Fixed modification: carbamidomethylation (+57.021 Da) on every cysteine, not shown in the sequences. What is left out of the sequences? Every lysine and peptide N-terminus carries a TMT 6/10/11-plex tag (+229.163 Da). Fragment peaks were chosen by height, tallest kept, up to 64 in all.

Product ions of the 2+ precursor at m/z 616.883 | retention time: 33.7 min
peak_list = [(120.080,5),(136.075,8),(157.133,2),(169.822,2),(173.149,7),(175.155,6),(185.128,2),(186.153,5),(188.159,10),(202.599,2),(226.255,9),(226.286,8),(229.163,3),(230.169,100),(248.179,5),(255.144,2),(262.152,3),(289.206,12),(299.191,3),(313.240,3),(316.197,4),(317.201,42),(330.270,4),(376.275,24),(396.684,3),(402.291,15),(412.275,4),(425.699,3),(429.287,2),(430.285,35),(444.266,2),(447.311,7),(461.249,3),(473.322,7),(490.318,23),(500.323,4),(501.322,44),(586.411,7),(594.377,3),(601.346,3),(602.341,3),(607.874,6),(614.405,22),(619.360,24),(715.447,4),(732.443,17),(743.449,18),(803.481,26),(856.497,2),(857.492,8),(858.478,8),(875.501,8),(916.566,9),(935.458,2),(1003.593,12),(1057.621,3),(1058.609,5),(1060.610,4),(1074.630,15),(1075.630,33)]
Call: SIAIENK
P(correct): 99%
Mods: only the fixed ones; Elemental formula: C49[13C]8H99N11[15N]2O16; Calculated monoisotopic mass: 1231.7542 Da; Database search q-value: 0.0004; Source protein: Zinc finger protein 281 (ZNF281, Q9Y2X9)
Assignments: 157.133 = int(IA-28); 185.128 = int(IA); 230.169 = intact tag; 289.206 = a1; 317.201 = b1; 376.275 = y1; 402.291 = a2; 412.275 = b2-18; 430.285 = b2; 473.322 = a3; 490.318 = y2; 501.322 = b3; 586.411 = a4; 601.346 = y3-18; 607.874 = precursor-18^2; 614.405 = b4; 619.360 = y3; 732.443 = y4; 743.449 = b5; 803.481 = y5; 857.492 = b6; 916.566 = y6

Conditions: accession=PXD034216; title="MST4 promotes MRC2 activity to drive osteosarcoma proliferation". The sample under study is from Homo sapiens. Sample details: strain: SaOS-2; material: osteosarcoma cells; tmt mix: MST4 overexpression and empty vector control, three replicates each. Proteolysis was carried out with trypsin. Peptides were fragmented with HCD and the spectra were recorded on Orbitrap Fusion.